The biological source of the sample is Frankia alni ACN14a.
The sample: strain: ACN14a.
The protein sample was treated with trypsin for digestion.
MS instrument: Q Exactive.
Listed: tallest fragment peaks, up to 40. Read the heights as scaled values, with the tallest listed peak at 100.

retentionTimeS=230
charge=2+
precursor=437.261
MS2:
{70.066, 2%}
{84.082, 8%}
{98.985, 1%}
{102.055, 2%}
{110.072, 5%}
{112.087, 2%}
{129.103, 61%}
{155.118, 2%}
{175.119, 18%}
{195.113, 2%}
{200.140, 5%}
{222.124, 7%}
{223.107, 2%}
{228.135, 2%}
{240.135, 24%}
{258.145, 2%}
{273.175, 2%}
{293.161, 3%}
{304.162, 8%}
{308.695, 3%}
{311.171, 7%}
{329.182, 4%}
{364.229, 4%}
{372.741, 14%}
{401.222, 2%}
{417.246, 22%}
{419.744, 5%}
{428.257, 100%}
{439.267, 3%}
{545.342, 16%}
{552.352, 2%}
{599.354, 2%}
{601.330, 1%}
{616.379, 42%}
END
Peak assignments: 175.119 = y1, 304.162 = y2, 417.246 = y3, 545.342 = y4, 273.175 = y4^2, 616.379 = y5, 308.695 = y5^2, 372.741 = y6^2, 258.145 = b2, 329.182 = b3, 599.354 = y5-NH3, 364.229 = y6-NH3^2, 240.135 = b2-H2O, 311.171 = b3-H2O, 439.267 = b4-H2O, 552.352 = b5-H2O, 102.055 = a1, 428.257 = precursor-H2O^2, 200.140 = internal-KA, 84.082 = imm. K-NH3, 112.087 = imm. R-NH3
Proposed peptide: EKAKLER [99%]
Explained intensity: 75%; Backbone bonds with an ion: 6 of 6; Source protein: Small ribosomal subunit protein uS2 (rpsB, Q0RDQ4); Protein's organism: Frankia alni; Precursor neutral mass: 872.507 Da